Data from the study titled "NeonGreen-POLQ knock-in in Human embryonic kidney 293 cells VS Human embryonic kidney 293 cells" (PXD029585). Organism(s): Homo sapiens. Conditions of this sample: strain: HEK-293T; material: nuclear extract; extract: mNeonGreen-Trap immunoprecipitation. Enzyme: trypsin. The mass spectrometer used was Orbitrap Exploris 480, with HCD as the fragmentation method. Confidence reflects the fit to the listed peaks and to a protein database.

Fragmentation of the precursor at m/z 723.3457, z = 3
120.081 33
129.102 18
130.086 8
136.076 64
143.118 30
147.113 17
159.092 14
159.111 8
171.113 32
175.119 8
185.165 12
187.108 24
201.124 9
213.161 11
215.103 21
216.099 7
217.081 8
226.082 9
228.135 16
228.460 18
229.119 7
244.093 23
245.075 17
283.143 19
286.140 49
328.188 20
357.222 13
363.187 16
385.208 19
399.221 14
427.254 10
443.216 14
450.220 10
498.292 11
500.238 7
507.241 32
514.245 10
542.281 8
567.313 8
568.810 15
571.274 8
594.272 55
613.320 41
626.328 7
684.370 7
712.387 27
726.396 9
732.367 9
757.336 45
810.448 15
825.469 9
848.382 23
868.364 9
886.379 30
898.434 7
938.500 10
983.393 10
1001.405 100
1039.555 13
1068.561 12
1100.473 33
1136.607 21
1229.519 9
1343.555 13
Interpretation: VADVLDVLNEVDEYSGSSEK, probability 99%
Molecular formula: C92H146N22O38
Monoisotopic mass: 2167.0168 Da
Precursor mass error: -0.7 ppm
Share of listed intensity explained: 76%
Cleavages seen: 17 of 19
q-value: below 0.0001
Species: Homo sapiens
Neutral mass: 2167.015 Da
Order taken from the database: V1-A2, S18-E19
Peaks accounted for:
* 129.102 = y1-H2O+
* 130.086 = y1-NH3+
* 136.076 = imm Y
* 143.118 = a2+
* 147.113 = y1+
* 171.113 = b2+
* 185.165 = int(VL-CO)
* 187.108 = int(DV-CO)
* 201.124 = int(LD-CO)
* 213.161 = int(VL)
* 215.103 = int(DV)
* 216.099 = int(NE-CO)
* 217.081 = int(SE)
* 226.082 = int(NE-H2O)
* 228.135 = int(LN)
* 229.119 = int(LD)
* 244.093 = int(NE)
* 245.075 = int(DE)
* 286.140 = b3+
* 328.188 = int(DVL)
* 363.187 = y3+
* 385.208 = b4+
* 399.221 = int(ADVL)
* 427.254 = int(VLDV)
* 443.216 = int(DVLD)
* 450.220 = y4+
* 498.292 = b5+
* 507.241 = y5+
* 594.272 = y6+
* 613.320 = b6+
* 712.387 = b7+
* 757.336 = y7+
* 825.469 = b8+
* 868.364 = y8-H2O+
* 886.379 = y8+
* 983.393 = y9-H2O+
* 1001.405 = y9+
* 1068.561 = b10+
* 1100.473 = y10+
* 1229.519 = y11+
* 1343.555 = y12+